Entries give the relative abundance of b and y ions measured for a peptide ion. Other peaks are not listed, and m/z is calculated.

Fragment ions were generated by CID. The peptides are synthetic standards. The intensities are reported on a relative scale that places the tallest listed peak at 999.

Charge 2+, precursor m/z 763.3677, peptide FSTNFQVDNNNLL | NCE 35
'235.108': 8 b2
'245.186': 26 y2
'336.155': 9 b3
'359.229': 30 y3
'450.198': 63 b4
'473.272': 45 y4
'587.315': 151 y5
'597.267': 273 b5
'702.342': 999 y6
'725.325': 442 b6
'801.410': 451 y7
'824.394': 700 b7
'929.469': 430 y8
'939.421': 172 b8
'1053.464': 58 b9
'1076.537': 117 y9
'1167.506': 47 b10
'1190.580': 37 y10
'1281.549': 138 b11
'1291.628': 2 y11
'1378.660': 12 y12
'1394.634': 20 b12

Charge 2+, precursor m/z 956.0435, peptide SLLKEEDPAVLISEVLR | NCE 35
'288.203': 3 y2
'314.207': 14 b3
'387.271': 21 y3
'442.302': 17 b4
'456.737': 3 b8^2+
'464.795': 1 y8^2+
'492.256': 1 b9^2+
'500.314': 7 y9^2+
'516.314': 12 y4
'541.790': 2 b10^2+
'571.345': 74 b5
'598.332': 4 b11^2+
'606.353': 2 y11^2+
'654.874': 2 b12^2+
'670.875': 5 y12^2+
'698.390': 2 b13^2+
'700.388': 78 b6
'716.430': 78 y6
'735.396': 2 y13^2+
'762.911': 3 b14^2+
'799.443': 124 y14^2+
'812.446': 3 b15^2+
'815.415': 525 b7
'829.514': 172 y7
'855.985': 63 y15^2+
'912.467': 9 b8
'912.527': 9 y16^2+
'928.583': 53 y8
'983.504': 19 b9
'999.620': 25 y9
'1082.573': 86 b10
'1096.672': 999 y10
'1195.657': 46 b11
'1211.699': 216 y11
'1308.741': 60 b12
'1340.742': 221 y12
'1395.773': 8 b13
'1469.785': 257 y13
'1524.816': 11 b14
'1597.880': 31 y14
'1623.884': 7 b15
'1710.964': 3 y15
'1736.968': 14 b16

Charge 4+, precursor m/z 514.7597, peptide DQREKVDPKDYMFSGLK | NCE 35
'147.113': 5 y1
'159.113': 6 y3^2+
'219.782': 1 b5^3+
'244.093': 15 b2
'252.805': 6 b6^3+
'260.197': 13 y2
'265.122': 1 b4^2+
'276.163': 10 y5^2+
'291.147': 3 b7^3+
'317.218': 10 y3
'323.498': 7 b8^3+
'329.169': 20 b5^2+
'363.520': 7 y9^3+
'366.196': 15 b9^3+
'378.704': 136 b6^2+
'400.194': 28 b3
'404.250': 39 y4
'404.539': 39 b10^3+
'423.215': 32 y7^2+
'434.213': 14 y11^3+
'436.217': 630 b7^2+
'458.893': 54 b11^3+
'467.236': 15 y12^3+
'509.934': 1 y13^3+
'529.237': 27 b4
'548.791': 37 b9^2+
'551.319': 74 y5
'551.596': 74 b13^3+
'580.607': 28 b14^3+
'593.302': 999 y10^2+
'606.304': 56 b10^2+
'637.309': 33 b16^3+
'647.668': 24 y16^3+
'650.816': 57 y11^2+
'657.331': 42 b5
'682.359': 35 y6
'687.836': 50 b11^2+
'700.350': 17 y12^2+
'753.356': 14 b12^2+
'756.400': 9 b6
'764.397': 6 y13^2+
'845.423': 18 y7
'870.406': 3 b14^2+
'871.427': 14 b7
'898.917': 6 b15^2+
'955.459': 2 b16^2+
'960.450': 37 y8
'1088.544': 3 y9
'1096.575': 1 b9
'1211.601': 1 b10

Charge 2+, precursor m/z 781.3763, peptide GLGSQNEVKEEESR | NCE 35
'262.151': 400 y2
'315.166': 22 b4
'391.194': 210 y3
'438.725': 14 y7^2+
'443.225': 32 b5
'503.246': 19 y8^2+
'520.236': 549 y4
'557.268': 38 b6
'560.267': 53 y9^2+
'586.283': 1 b11^2+
'624.297': 117 y10^2+
'649.279': 756 y5
'667.813': 381 y11^2+
'686.310': 69 b7
'696.323': 999 y12^2+
'752.866': 96 y13^2+
'777.374': 62 y6
'785.379': 46 b8
'876.442': 647 y7
'913.474': 57 b9
'1005.485': 312 y8
'1042.516': 144 b10
'1119.528': 501 y9
'1171.559': 147 b11
'1247.586': 58 y10
'1300.602': 380 b12
'1334.618': 23 y11
'1387.634': 26 b13
'1391.640': 41 y12

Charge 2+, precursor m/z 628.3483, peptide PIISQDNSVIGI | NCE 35
'189.123': 105 y2
'211.144': 76 b2
'302.207': 329 y3
'324.228': 183 b3
'401.276': 46 y4
'411.260': 30 b4
'488.308': 128 y5
'539.319': 132 b5
'602.351': 64 y6
'654.346': 53 b6
'717.378': 71 y7
'768.389': 115 b7
'845.436': 24 y8
'855.421': 61 b8
'932.468': 257 y9
'954.489': 999 b9
'1045.552': 30 y10
'1067.573': 806 b10
'1124.595': 257 b11
'1158.636': 1 y11

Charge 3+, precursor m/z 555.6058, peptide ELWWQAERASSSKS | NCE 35
'161.092': 1 y3^2+
'234.145': 11 y2
'243.134': 29 b2
'248.124': 6 y5^2+
'283.643': 5 y6^2+
'321.177': 30 y3
'361.693': 121 y7^2+
'408.209': 127 y4
'426.215': 187 y8^2+
'429.213': 50 b3
'461.733': 471 y9^2+
'495.241': 115 y5
'525.762': 593 y10^2+
'550.270': 1 b8^2+
'566.278': 76 y6
'585.788': 17 b9^2+
'615.293': 19 b4
'618.802': 999 y11^2+
'629.304': 29 b10^2+
'711.842': 326 y12^2+
'716.336': 73 b12^2+
'722.379': 12 y7
'743.351': 11 b5
'768.384': 19 y13^2+
'780.384': 67 b13^2+
'814.388': 139 b6
'851.422': 3 y8
'922.459': 3 y9
'943.431': 3 b7
'1170.569': 1 b9

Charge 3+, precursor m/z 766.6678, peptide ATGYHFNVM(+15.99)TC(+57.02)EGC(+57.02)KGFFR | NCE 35
'235.132': 3 y3^2+
'322.187': 22 y2
'339.156': 27 b6^2+
'393.177': 34 b4
'396.177': 24 b7^2+
'407.705': 16 y6^2+
'436.216': 133 y7^2+
'469.256': 69 y3
'519.229': 48 b9^2+
'526.277': 195 y4
'530.236': 103 b5
'569.753': 68 b10^2+
'580.752': 59 y9^2+
'631.276': 214 y10^2+
'649.768': 86 b11^2+
'654.372': 137 y5
'677.304': 135 b6
'704.794': 244 y11^2+
'754.328': 999 y12^2+
'791.347': 71 b7
'811.350': 303 y13^2+
'814.403': 83 y6
'822.816': 51 b14^2+
'871.424': 283 y7
'884.884': 699 y14^2+
'890.416': 134 b8
'915.374': 80 b16^2+
'953.413': 413 y15^2+
'988.908': 107 b17^2+
'1000.467': 129 y8
'1034.945': 113 y16^2+
'1037.451': 101 b9
'1062.442': 51 b18^2+
'1113.979': 47 y18^2+
'1138.499': 38 b10
'1160.498': 86 y9
'1261.545': 57 y10
'1298.529': 13 b11
'1427.572': 23 b12
'1484.593': 8 b13
'1621.692': 5 y13
'1644.624': 9 b14

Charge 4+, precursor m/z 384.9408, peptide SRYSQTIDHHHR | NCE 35
'156.593': 10 y2^2+
'175.119': 58 y1
'196.103': 14 y4^3+
'204.106': 5 b3^2+
'225.122': 175 y3^2+
'244.140': 78 b2
'247.622': 37 b4^2+
'272.140': 59 y6^3+
'293.651': 999 y4^2+
'305.823': 379 y7^3+
'311.651': 294 b5^2+
'312.178': 294 y2
'348.509': 85 y8^3+
'351.165': 165 y5^2+
'362.175': 130 b6^2+
'363.509': 29 b9^3+
'377.520': 59 y9^3+
'407.204': 37 b3
'407.707': 491 y6^2+
'418.717': 26 b7^2+
'431.874': 70 y10^3+
'449.237': 326 y3
'454.881': 73 b11^3+
'458.231': 927 y7^2+
'476.230': 128 b8^2+
'483.908': 15 y11^3+
'494.236': 86 b4
'522.260': 92 y8^2+
'544.760': 9 b9^2+
'565.776': 6 y9^2+
'586.296': 6 y4
'613.289': 7 b10^2+
'622.294': 47 b5
'701.323': 3 y5
'723.342': 14 b6

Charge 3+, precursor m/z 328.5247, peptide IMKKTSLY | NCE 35
'182.081': 778 y1
'187.117': 2 b3^2+
'245.132': 169 b2
'251.165': 15 b4^2+
'295.165': 14 y2
'301.688': 21 b5^2+
'306.174': 14 y5^2+
'345.204': 29 b6^2+
'370.221': 92 y6^2+
'373.227': 2 b3
'382.197': 2 y3
'401.746': 763 b7^2+
'435.741': 999 y7^2+
'483.245': 3 y4
'501.322': 2 b4
'602.369': 8 b5
'611.340': 8 y5
'689.401': 91 b6
'739.435': 1 y6
'870.475': 1 y7

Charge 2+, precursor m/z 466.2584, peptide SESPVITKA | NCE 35
'217.082': 471 b2
'218.150': 113 y2
'266.179': 25 y5^2+
'304.114': 189 b3
'314.705': 54 y6^2+
'319.198': 162 y3
'358.221': 195 y7^2+
'401.167': 7 b4
'421.735': 115 b8^2+
'422.742': 41 y8^2+
'432.282': 93 y4
'500.235': 49 b5
'531.350': 28 y5
'613.319': 156 b6
'628.403': 447 y6
'714.367': 119 b7
'715.435': 999 y7
'842.462': 11 b8
'844.477': 3 y8

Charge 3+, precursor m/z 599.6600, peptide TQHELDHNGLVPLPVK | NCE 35
'172.121': 1 y3^2+
'230.114': 85 b2
'246.181': 5 y2
'277.189': 34 y5^2+
'305.153': 6 b5^2+
'326.723': 20 y6^2+
'343.234': 80 y3
'362.667': 6 b6^2+
'367.172': 39 b3
'383.265': 6 y7^2+
'431.196': 66 b7^2+
'456.318': 14 y4
'468.797': 17 y9^2+
'488.218': 220 b8^2+
'496.215': 56 b4
'516.728': 215 b9^2+
'537.327': 133 y10^2+
'553.371': 541 y5
'573.270': 248 b10^2+
'609.299': 37 b5
'622.805': 384 b11^2+
'651.382': 61 y12^2+
'652.439': 216 y6
'671.331': 35 b12^2+
'715.904': 146 y13^2+
'724.326': 69 b6
'727.873': 61 b13^2+
'765.523': 75 y7
'776.399': 310 b14^2+
'784.433': 999 y14^2+
'822.545': 154 y8
'825.934': 47 b15^2+
'861.385': 35 b7
'936.588': 83 y9
'975.428': 5 b8
'1032.449': 1 b9
'1073.647': 5 y10
'1145.533': 6 b10
'1188.674': 7 y11
'1244.602': 38 b11
'1301.758': 5 y12
'1454.739': 3 b13

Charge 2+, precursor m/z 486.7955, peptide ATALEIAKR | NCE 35
'173.092': 79 b2
'175.119': 226 y1
'244.129': 133 b3
'244.171': 133 y4^2+
'303.214': 135 y2
'308.692': 34 y5^2+
'357.213': 153 b4
'365.235': 286 y6^2+
'374.251': 477 y3
'400.753': 919 y7^2+
'451.277': 246 y8^2+
'599.340': 107 b6
'616.378': 999 y5
'670.377': 50 b7
'729.462': 377 y6
'798.472': 39 b8
'800.499': 401 y7
'901.547': 8 y8

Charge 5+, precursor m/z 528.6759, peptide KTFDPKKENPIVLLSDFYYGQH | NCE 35
'156.077': 27 y1
'171.082': 1 y3^2+
'189.113': 1 b3^2+
'230.150': 3 b2
'252.614': 110 y4^2+
'282.501': 2 b7^3+
'284.135': 8 y2
'295.153': 1 b5^2+
'325.515': 8 b8^3+
'334.145': 155 y5^2+
'341.157': 336 y3
'359.200': 5 b6^2+
'363.529': 2 b9^3+
'377.218': 5 b3
'407.680': 146 y6^2+
'423.248': 2 b7^2+
'433.575': 2 b11^3+
'465.193': 36 y7^2+
'466.598': 53 b12^3+
'492.245': 304 b4
'504.220': 999 y4
'504.292': 999 b13^3+
'508.709': 24 y8^2+
'565.251': 46 y9^2+
'593.317': 6 b10^2+
'609.340': 548 b16^3+
'621.793': 32 y10^2+
'641.660': 4 y16^3+
'649.859': 555 b11^2+
'667.283': 461 y5
'671.327': 52 y11^2+
'684.358': 7 y17^3+
'699.393': 34 b12^2+
'717.393': 4 b6
'727.869': 20 y12^2+
'755.051': 3 y19^3+
'755.935': 48 b13^2+
'776.396': 2 y13^2+
'786.079': 3 b20^3+
'812.477': 27 b14^2+
'814.352': 51 y6
'828.765': 1 b21^3+
'833.417': 3 y14^2+
'837.757': 2 y21^3+
'845.488': 2 b7
'855.993': 10 b15^2+
'897.938': 1 y15^2+
'913.507': 335 b16^2+
'929.379': 11 y7
'974.531': 1 b8
'987.041': 102 b17^2+
'1016.411': 6 y8
'1068.572': 1 b18^2+
'1088.573': 1 b9
'1129.495': 2 y9
'1242.579': 1 y10
'1242.644': 1 b21^2+
'1256.131': 1 y21^2+